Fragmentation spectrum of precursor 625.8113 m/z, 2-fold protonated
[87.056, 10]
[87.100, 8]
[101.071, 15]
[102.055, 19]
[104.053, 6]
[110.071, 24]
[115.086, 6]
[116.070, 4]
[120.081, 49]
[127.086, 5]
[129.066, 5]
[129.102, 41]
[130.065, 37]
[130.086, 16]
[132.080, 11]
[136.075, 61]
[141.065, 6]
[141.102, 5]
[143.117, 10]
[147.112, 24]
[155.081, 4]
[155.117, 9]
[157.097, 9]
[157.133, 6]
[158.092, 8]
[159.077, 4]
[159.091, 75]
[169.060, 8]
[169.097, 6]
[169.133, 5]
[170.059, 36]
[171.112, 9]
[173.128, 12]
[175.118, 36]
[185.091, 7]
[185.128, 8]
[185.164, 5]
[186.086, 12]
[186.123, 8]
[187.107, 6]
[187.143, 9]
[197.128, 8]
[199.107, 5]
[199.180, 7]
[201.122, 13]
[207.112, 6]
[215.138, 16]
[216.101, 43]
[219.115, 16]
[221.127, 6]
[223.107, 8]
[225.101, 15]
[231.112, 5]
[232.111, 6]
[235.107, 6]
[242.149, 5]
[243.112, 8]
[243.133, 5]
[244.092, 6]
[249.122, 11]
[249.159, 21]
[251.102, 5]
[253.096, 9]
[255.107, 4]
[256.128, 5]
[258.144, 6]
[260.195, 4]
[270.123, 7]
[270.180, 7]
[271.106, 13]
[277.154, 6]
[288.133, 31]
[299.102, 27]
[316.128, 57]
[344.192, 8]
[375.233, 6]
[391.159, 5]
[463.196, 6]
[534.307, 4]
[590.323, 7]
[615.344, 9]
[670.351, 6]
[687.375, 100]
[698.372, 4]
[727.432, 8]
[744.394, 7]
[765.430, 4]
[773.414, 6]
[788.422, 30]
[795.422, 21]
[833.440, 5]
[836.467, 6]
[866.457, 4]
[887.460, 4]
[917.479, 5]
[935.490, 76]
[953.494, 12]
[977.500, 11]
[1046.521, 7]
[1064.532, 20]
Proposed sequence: WEFTPSQSLR (confidence 0.99)
Modifications: none
Precursor error: -0.9 ppm
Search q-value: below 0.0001
Protein's organism: Sparus aurata
Neutral mass: 1249.608 Da
Order not shown by the fragments: S6-Q7, S8-L9
Peak assignments: y1 at 175.118, y3 at 375.233, y5 at 590.323, y6 at 687.375, y6++ at 344.192, y7 at 788.422, y8 at 935.490, y9 at 1064.532, b2 at 316.128, b3 at 463.196, y1-NH3 at 158.092, y6-NH3 at 670.351, y8-H2O at 917.479, y9-H2O at 1046.521, a2 at 288.133, Q immonium at 101.071, E immonium at 102.055, F immonium at 120.081, W immonium at 159.091

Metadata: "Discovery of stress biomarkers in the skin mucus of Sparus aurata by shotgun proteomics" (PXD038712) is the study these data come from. Sampled organism(s): Sparus aurata. Recorded for this sample: material: skin mucus; treatment: hypoxia. Enzymatic digestion was performed using trypsin. Source instrument: Q Exactive.